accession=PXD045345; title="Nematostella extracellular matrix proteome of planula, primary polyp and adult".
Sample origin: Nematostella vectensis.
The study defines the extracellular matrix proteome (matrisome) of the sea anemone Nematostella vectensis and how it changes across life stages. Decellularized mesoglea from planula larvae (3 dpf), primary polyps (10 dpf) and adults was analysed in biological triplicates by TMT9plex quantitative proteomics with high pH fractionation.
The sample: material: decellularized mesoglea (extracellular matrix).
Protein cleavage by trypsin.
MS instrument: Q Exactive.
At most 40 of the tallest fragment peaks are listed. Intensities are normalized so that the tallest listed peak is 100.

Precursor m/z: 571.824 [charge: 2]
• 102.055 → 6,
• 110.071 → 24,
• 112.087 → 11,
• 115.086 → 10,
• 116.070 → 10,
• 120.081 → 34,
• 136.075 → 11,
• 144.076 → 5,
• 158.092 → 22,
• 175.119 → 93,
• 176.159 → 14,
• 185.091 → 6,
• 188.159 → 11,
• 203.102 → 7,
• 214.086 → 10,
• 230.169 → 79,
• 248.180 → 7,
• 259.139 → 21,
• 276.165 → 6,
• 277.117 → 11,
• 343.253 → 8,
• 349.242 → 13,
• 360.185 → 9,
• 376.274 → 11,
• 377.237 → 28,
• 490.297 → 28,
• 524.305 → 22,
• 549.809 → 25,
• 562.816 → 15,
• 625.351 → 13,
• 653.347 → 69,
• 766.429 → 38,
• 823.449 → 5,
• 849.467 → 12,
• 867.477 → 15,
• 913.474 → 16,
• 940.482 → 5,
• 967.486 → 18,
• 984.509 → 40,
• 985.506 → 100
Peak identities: y1 +R = 175.119, y2 +T = 276.165, y4 +LT = 490.297, b1 +[+229.1629]-F = 377.237, b2 +F = 524.305, b3 +E = 653.347, b4 +L = 766.429, b5 +T = 867.477, y1-17 = 158.092, y2-17 = 259.139, y3-17 = 360.185, b5-18 = 849.467, a1 = 349.242, a3 = 625.351, precursor-18^2 = 562.816, internal TT-18 = 185.091, internal TT = 203.102, internal FE = 277.117, Imm-E = 102.055, Imm-R-17 = 112.087, Imm-F = 120.081, tag ion = 230.169
Proposed sequence: [+229.1629]-FFELTTR
Confidence: 99%
PTMs: a TMT 6/10/11-plex tag on the N-terminus; Calculated mass: 1141.6334 Da; Matched intensity: 63%; Cleavages seen: 6 of 6; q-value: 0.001